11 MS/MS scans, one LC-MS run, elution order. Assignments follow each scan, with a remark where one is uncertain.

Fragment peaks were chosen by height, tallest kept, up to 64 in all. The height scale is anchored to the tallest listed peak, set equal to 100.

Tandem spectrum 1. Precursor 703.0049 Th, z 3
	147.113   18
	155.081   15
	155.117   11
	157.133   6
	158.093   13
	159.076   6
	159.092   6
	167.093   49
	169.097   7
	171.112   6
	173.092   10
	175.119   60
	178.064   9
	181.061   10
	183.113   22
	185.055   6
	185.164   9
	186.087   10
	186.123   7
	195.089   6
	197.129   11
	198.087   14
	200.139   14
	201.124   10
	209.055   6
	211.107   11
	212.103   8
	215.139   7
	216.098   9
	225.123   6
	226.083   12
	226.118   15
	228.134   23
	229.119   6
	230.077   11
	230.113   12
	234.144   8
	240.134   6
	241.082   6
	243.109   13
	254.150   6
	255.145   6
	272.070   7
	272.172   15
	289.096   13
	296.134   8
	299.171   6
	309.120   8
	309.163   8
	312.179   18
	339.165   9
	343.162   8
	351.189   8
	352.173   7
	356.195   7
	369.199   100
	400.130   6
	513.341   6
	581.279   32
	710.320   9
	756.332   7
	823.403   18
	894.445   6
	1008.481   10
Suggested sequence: LNQC(+57.02)QLDNINALEPDH(+57.02)R
Reliability: 75%
Measured neutral mass: 2105.993 Da
Ion assignments:
y1 175.12
y2 369.20
y4 581.28
y5 710.32
y6 823.40
y7 894.45
y8 1008.48
b2 228.13
b3 356.20
y1-NH3 158.09
y2-H2O 351.19
y2-NH3 352.17
b2-NH3 211.11
b3-NH3 339.17
a2 200.14
int(INA) 299.17
int(LDN) 343.16

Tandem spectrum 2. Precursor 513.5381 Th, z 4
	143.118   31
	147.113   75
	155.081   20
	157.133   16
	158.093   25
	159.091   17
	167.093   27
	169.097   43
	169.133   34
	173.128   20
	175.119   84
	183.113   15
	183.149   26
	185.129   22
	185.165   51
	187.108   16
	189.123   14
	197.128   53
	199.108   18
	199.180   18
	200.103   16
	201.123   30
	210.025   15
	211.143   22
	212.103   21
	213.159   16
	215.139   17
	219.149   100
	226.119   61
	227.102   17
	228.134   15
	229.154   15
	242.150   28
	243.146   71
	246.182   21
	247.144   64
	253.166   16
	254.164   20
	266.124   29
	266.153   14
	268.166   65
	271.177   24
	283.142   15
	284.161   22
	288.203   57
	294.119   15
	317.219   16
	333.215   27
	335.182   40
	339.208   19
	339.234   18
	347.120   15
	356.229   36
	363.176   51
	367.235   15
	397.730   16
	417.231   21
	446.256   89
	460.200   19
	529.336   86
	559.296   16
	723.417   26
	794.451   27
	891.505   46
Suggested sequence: AK(+43.01)LSSGDVFVIPAGHPVSVK
Reliability: 30%
Next best: (+43.01)-AKLSSGDVFVIPAGHPVSVK 10%
The peaks do not settle the modification site.
Measured neutral mass: 2050.123 Da
Ion assignments (top candidate):
y1 147.11
y2 246.18
y3 333.22
y5 529.34
y7 723.42
y8 794.45
y8++ 397.73
y9 891.51
y9++ 446.26
b2 243.15
b3 356.23
y2-NH3 229.15
b2-NH3 226.12
int(AGH) 266.12
int(PVS) 284.16
int(SSGD) 347.12
int(PAGH) 363.18
int(PAGHPV) 559.30

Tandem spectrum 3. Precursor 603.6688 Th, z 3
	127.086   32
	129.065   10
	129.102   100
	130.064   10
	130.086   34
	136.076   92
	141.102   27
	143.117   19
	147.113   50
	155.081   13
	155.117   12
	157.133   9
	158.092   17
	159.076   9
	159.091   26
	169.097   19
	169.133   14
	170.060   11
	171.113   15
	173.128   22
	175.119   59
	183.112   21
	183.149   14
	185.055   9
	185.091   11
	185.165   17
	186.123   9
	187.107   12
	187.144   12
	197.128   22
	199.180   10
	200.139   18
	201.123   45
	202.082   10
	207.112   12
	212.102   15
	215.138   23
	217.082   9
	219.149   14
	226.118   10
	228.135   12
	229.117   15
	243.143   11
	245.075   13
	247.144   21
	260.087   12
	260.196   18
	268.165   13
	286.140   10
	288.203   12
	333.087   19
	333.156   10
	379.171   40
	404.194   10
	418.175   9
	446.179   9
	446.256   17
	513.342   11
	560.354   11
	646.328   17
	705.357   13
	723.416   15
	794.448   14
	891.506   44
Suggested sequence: LSSGDVFVIPAGH(+15.99)PVAVK
Reliability: 40%
Measured neutral mass: 1807.985 Da
Ion assignments:
y1 147.11
y5 513.34
y7 723.42
y8 794.45
y9 891.51
y9++ 446.26
b2 201.12
y1-H2O 129.10
y1-NH3 130.09
b2-H2O 183.11
a2 173.13
int(PAG) 226.12
int(SGD) 260.09
int(PVA) 268.17
int(PAGH(+15.99)) 379.17

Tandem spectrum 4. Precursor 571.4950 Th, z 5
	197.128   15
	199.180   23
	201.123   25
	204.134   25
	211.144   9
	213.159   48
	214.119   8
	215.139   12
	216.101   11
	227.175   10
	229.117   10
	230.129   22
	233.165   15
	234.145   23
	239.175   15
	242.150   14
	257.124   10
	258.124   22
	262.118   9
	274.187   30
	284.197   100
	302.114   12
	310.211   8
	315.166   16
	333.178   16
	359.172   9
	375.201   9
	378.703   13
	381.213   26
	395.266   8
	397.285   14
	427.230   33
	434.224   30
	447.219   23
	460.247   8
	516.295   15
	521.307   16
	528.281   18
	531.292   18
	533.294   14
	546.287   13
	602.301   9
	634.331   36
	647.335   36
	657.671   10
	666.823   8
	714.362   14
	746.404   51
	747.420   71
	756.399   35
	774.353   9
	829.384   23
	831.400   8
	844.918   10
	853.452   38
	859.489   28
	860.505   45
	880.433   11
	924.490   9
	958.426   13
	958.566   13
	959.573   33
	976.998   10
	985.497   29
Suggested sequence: AAVAWEAGKPLVIEEVEVAPPQAGEVR + a calcium ion in place of two protons (+37.947 Da) (site open)
Reliability: 40%
Measured neutral mass: 2852.439 Da
Ion assignments:
y2 274.19
y4 460.25
y5 531.29
y7 756.40
y7++ 378.70
y8 853.45
y8++ 427.23
y9 924.49
y14++ 774.35
y16++ 880.43
y18++ 985.50
b3 242.15
b9-NH3++ 434.22
int(QAG) 257.12
int(PLV) 310.21

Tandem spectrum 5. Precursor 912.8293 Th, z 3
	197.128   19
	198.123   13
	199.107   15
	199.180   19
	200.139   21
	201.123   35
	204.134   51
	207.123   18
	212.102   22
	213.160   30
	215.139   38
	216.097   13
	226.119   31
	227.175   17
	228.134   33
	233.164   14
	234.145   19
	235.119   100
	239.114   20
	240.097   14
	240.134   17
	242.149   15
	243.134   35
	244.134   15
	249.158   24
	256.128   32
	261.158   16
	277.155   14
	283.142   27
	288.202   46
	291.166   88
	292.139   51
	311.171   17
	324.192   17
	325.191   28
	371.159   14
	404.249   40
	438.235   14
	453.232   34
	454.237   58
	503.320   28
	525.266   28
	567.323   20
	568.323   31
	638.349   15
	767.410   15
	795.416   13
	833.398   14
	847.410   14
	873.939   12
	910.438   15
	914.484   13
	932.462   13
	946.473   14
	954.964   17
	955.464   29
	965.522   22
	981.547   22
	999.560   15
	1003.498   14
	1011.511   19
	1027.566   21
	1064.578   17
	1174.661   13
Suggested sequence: SKPH(+57.02)TIFLPQHTDADYILVVLSGK
Reliability: 20%
Next best: SK(+57.02)PHTIFLPQHTDADYILVVLSGK 15%
The peaks do not settle the modification site.
Measured neutral mass: 2735.466 Da
Ion assignments (top candidate):
y2 204.13
y3 291.17
y4 404.25
y5 503.32
b8 981.55
b16++ 954.96
b17++ 1011.51
y12-NH3++ 638.35
b2-H2O 198.12
b2-NH3 199.11
b16++ M+1 955.46

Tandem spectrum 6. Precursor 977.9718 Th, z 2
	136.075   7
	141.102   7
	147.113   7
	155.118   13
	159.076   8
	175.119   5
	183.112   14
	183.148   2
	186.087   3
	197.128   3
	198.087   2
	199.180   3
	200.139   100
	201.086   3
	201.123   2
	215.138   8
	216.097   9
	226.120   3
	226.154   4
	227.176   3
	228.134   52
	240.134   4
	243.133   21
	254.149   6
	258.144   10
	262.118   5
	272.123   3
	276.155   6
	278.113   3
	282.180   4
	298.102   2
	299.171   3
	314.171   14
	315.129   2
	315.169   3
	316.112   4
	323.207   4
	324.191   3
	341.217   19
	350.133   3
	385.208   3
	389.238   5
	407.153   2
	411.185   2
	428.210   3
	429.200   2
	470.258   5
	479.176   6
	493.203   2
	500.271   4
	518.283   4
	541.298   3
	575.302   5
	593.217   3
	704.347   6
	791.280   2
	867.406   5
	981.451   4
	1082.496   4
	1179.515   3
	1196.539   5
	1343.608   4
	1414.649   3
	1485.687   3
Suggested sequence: NILEAAFNTNYE(+57.02)EIEK
Reliability: 55%
Next best: NILEAAFNTNYEE(+57.02)IEK 20%
The peaks do not settle the modification site.
Measured neutral mass: 1953.929 Da
Ion assignments (top candidate):
y1 147.11
y2 276.16
y3 389.24
y4 518.28
y5 704.35
y6 867.41
y7 981.45
y8 1082.50
y9 1196.54
y10 1343.61
y11 1414.65
y12 1485.69
b2 228.13
b3 341.22
b4 470.26
b5 541.30
y2-H2O 258.14
y4-H2O 500.27
y9-NH3 1179.52
b3-H2O 323.21
b3-NH3 324.19
a2 200.14
int(NT-H2O) 198.09
int(IL-CO) 199.18
int(EA) 201.09
int(LE-CO) 215.14
int(NT) 216.10
int(IL) 227.18
int(LE) 243.13
int(FN) 262.12
int(EAA) 272.12
int(NY) 278.11
int(E(+57.02)E-H2O) 298.10
int(LEA) 314.17
int(E(+57.02)E) 316.11
int(YE(+57.02)) 350.13
int(LEAA) 385.21
int(E(+57.02)EI-H2O) 411.19
int(E(+57.02)EI) 429.20
int(YE(+57.02)E) 479.18
int(NTNY) 493.20
int(NYE(+57.02)E) 593.22
Y immonium 136.08

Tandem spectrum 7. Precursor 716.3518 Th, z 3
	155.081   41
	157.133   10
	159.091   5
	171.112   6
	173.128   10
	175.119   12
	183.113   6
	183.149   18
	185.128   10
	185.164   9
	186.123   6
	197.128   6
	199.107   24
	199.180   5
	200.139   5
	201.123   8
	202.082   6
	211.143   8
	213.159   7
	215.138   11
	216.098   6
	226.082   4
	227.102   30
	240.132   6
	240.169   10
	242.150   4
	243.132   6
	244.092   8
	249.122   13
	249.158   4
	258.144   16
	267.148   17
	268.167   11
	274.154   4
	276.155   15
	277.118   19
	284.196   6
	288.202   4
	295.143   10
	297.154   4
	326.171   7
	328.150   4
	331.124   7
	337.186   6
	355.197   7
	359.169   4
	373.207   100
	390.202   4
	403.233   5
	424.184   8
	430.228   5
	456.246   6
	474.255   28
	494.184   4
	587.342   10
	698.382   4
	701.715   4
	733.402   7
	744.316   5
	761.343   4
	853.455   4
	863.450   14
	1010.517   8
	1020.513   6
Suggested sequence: GSQISSNNFGKFYEITPEK picked at isotope +1
Reliability: 40%
Next best: GSQISSN(+0.98)NFGKFYEITPEK 10%; GSQISSNN(+0.98)FGKFYEITPEK 10%
The extra dalton could be deamidation or an isotope peak.
Measured neutral mass: 2146.034 Da (M+1 peak)
Ion assignments (top candidate):
y2 276.16
y3 373.21
y4 474.26
y5 587.34
y2-H2O 258.14
y3-H2O 355.20
y4-H2O 456.25
y6-H2O 698.38
int(TPE) 328.15

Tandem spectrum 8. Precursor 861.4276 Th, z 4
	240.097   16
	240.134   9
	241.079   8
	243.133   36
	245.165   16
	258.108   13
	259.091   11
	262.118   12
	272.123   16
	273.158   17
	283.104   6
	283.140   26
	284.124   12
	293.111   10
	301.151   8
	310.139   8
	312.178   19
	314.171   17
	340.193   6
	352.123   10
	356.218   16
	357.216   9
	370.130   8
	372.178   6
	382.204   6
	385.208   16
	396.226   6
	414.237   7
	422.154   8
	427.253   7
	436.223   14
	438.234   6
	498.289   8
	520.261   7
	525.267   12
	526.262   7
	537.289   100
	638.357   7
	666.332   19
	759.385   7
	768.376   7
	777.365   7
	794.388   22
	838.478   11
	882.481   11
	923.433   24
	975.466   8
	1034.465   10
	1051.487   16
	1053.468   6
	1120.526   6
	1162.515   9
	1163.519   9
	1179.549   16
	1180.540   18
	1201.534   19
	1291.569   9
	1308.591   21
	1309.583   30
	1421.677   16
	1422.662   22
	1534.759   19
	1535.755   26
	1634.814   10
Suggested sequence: unknown
Measured neutral mass: 3441.681 Da

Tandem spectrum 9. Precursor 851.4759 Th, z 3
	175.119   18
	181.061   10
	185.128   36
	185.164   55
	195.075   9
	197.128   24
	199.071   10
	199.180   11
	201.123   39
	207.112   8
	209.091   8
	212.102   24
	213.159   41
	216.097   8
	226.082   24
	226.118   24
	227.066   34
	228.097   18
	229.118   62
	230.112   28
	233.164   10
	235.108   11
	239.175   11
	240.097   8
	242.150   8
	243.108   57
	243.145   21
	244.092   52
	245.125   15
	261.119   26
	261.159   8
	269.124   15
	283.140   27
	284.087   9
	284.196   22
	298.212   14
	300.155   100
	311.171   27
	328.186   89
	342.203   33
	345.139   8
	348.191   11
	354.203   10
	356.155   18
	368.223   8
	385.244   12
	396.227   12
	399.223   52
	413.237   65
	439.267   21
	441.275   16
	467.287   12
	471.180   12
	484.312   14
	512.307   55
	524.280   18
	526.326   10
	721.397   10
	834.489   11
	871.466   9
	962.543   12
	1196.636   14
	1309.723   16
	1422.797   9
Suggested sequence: VLDLAIPVNKPGQLQSFLLSGTQN
Reliability: 60%
Measured neutral mass: 2551.406 Da
Ion assignments:
y2 261.12
b2 213.16
b3 328.19
b4 441.28
b5 512.31
y2-H2O 243.11
y2-NH3 244.09
y3-NH3 345.14
a2 185.16
a5 484.31
int(PGQ) 283.14
int(LAI) 298.21
int(DLA) 300.16
int(PVN) 311.17
int(LDL) 342.20
int(SFL) 348.19
int(PGQL) 396.23
int(LDLA) 413.24
int(PVNK) 439.27
int(PGQLQ) 524.28

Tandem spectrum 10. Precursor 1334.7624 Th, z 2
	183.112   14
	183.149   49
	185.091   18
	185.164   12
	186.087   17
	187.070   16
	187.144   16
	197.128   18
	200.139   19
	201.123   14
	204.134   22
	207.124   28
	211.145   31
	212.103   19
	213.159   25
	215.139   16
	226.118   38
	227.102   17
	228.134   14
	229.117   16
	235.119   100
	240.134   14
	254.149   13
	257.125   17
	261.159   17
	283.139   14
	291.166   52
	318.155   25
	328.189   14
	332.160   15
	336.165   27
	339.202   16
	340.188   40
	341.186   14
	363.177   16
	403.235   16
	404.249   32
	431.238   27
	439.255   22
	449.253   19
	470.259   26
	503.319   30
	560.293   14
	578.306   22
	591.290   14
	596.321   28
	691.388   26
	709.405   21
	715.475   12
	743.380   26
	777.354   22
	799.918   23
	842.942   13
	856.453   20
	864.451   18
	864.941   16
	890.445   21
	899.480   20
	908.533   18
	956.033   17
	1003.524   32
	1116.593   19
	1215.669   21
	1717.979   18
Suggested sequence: AK(+43.01)PHTIFLPQHIDADLILVVLSGK
Reliability: 30%
Next best: (+43.01)-AKPHTIFLPQHIDADLILVVLSGK 5%
The peaks do not settle the modification site.
Measured neutral mass: 2667.510 Da
Ion assignments (top candidate):
y2 204.13
y3 291.17
y4 404.25
y5 503.32
y7 715.48
y16 1717.98
b5 578.31
b6 691.39
b15++ 864.45
b2-NH3 226.12
b5-H2O 560.29

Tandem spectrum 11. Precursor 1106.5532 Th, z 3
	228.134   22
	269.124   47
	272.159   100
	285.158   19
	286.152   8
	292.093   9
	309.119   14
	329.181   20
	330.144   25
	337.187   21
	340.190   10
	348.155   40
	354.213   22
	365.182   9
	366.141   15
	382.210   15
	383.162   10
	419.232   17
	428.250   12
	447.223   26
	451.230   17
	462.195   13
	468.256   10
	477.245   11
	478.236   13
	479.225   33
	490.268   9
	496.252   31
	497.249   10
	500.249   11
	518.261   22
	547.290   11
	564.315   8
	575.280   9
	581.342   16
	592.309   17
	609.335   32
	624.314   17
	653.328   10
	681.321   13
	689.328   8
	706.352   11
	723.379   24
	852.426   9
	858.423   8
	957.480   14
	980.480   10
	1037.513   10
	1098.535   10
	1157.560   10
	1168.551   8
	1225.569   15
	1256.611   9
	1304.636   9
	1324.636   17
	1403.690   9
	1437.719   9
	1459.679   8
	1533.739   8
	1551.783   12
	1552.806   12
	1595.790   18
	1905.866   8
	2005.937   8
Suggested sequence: no reliable match
Measured neutral mass: 3316.638 Da

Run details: Digestion was done with trypsin. How were the ions fragmented? By HCD.